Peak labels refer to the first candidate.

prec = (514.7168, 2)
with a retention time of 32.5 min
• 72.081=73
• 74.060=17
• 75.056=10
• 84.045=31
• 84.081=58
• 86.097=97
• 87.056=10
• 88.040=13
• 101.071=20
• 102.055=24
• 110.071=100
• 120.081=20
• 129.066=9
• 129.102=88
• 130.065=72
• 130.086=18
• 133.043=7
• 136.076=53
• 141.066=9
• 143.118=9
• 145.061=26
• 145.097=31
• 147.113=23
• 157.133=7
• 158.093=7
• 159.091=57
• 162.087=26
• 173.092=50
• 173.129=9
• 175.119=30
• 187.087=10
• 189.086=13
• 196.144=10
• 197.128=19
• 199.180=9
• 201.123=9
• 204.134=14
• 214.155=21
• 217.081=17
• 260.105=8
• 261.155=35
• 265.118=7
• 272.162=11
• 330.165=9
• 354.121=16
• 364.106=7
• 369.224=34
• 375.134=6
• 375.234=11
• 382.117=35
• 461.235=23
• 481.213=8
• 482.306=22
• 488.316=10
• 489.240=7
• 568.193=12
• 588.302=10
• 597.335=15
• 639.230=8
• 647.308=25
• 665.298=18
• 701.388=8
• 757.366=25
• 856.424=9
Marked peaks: 147.113 y1, 204.134 y2, 261.155 y3, 461.235 y5, 647.308 y6, 382.117 b3, 568.193 b4, 639.230 b5, 129.102 y1-H2O, 130.086 y1-NH3, 187.087 y4-NH3^2+, 364.106 b3-H2O, 354.121 a3, 74.060 imm(T), 84.045 imm(E-H2O), 84.081 imm(K-NH3), 102.055 imm(E), 110.071 imm(H), 159.091 imm(W)
Proposed sequence: C(+39.99)THWAEGGK (likely, 70%)
Measured neutral mass: 1027.419 Da

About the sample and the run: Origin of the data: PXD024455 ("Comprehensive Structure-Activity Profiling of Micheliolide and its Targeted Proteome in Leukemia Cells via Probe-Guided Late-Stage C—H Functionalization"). The sample was taken from Homo sapiens. The digesting enzyme was trypsin. Measured on Q Exactive Plus (HCD).